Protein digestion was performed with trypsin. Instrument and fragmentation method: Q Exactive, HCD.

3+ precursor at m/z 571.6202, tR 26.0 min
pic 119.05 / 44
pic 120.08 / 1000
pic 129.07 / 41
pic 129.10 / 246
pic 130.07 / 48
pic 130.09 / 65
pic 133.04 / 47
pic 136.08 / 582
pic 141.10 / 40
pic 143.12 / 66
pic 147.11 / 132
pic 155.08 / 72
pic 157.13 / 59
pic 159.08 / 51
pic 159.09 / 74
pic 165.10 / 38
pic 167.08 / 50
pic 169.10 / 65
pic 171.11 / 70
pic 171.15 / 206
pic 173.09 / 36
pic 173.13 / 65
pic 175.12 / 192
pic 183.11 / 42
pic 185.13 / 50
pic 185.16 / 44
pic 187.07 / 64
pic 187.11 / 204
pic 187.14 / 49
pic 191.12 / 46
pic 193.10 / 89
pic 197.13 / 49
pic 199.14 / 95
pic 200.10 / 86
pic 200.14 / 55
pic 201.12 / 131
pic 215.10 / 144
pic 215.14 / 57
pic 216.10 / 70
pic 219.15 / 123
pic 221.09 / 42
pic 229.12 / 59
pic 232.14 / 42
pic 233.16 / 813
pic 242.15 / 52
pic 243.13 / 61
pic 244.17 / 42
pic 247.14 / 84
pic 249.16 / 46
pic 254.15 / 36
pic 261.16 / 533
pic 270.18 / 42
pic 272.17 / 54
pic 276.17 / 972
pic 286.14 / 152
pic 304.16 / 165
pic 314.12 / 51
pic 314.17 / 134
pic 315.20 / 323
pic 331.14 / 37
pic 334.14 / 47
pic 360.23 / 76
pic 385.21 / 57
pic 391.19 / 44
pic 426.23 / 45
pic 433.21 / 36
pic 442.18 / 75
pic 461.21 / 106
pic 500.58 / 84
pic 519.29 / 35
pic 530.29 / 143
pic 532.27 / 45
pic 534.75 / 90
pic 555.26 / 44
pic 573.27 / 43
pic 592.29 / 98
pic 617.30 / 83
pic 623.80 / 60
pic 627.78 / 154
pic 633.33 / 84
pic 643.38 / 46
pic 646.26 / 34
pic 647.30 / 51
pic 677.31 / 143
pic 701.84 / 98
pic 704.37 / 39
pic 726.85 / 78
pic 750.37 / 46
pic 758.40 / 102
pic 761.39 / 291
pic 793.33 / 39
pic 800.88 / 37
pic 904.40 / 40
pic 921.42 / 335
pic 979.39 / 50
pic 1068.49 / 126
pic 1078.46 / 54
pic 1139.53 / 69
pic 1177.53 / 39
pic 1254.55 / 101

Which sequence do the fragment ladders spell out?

Since the precursor at m/z 571.6202 has charge 3+, its neutral mass is 1711.839 Da.

The y series goes from the C-terminus, and its starting value is water plus a proton (19.018):
y1 175.12: +156.10 = R
y2 276.17: +101.05 = T
y3 391.19: +115.02 = D
y4 519.29: +128.10 = K
y5 633.33: +114.04 = N
y6 704.37: +71.04 = A
y7 761.39: +57.02 = G
y8 921.42: +160.03 = C(+57.02)
y9 1068.49: +147.07 = F
y10 1139.53: +71.04 = A
y11 1254.55: +115.02 = D
What remains between the final y ion and the whole peptide (MH+)? 458.30 = residues left unassigned

b series read N-terminus first; origin at a proton (1.007):
b2 261.16: +260.15 = a gap that fits F + L/I (order open)
b3 360.23: +99.07 = V

Joining the ladders at b 360.23 and y 1254.55: 99.07 = V

What the steps support is (260.15 Da)VVDAFC[Carbamidomethyl]GANKDTR; they leave the rest open.

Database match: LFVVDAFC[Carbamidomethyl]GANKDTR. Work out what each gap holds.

LF weighs 260.152, for the gap of 260.15.
The peptide's calculated mass is 1711.835 Da.

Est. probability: 0.99
Peak assignments:
120.08  F immonium
129.07  int(GA)
133.04  C(cam) immonium
159.08  int(DA-CO)
171.15  int(VV-CO)
175.12  y1
187.07  int(DA)
187.11  int(VD-CO)
199.14  int(VV)
215.10  int(VD)
219.15  int(FV-CO)
233.16  a2
247.14  int(FV)
261.16  b2
276.17  y2
286.14  int(VDA)
314.17  int(VVD)
334.14  int(DAF)
360.23  b3
385.21  int(VVDA)
391.19  y3
433.21  int(VDAF)
461.21  y8²⁺
519.29  y4
534.75  y9²⁺
627.78  y11²⁺
633.33  y5
677.31  y12²⁺
704.37  y6
726.85  y13²⁺
761.39  y7
904.40  y8-NH3
921.42  y8
1068.49  y9
1139.53  y10
1177.53  b11-NH3
1254.55  y11